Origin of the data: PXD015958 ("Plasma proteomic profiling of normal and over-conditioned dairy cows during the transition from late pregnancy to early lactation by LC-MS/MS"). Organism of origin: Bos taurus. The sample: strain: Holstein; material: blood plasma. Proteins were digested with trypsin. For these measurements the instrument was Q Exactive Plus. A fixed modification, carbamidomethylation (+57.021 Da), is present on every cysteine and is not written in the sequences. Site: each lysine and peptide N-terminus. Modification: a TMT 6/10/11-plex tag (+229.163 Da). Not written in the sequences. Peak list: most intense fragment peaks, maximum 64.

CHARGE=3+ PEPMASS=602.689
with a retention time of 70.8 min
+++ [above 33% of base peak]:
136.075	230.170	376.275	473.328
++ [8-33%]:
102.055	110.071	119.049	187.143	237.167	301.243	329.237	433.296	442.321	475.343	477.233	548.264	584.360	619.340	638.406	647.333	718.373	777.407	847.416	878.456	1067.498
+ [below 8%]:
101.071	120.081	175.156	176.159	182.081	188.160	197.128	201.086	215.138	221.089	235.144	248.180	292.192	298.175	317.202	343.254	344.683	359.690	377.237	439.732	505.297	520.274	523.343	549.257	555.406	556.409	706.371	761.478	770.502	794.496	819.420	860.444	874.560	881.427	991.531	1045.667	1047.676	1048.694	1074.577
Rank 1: FQNSATLTIQPK [99%]
Mods: only the fixed ones
Molecular formula: C76[13C]8H138N18[15N]2O23
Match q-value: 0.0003
From protein: Complement component 5 (C5, A0A0F6QMJ3)
Location: 79-90
Observed mass: 1805.045 Da
Ion assignments:
230.170 cleaved tag
376.275 y1
473.328 y2
777.407 b5
619.340 b3
878.456 b6
584.360 y3-NH3
237.167 y2++
860.444 b6-H2O
706.371 b4
1074.577 b8-H2O
120.081 immonium F
505.297 b2
101.071 immonium Q
991.531 b7
377.237 b1
Another precursor seems to contribute: SCAVAEYGVYVK, charge 3, m/z 602.00; its peaks: y2 475.343, b2 477.233, y3 638.406, b4 647.333, b5 718.373, y5 794.496, b6 847.416, b8 1067.498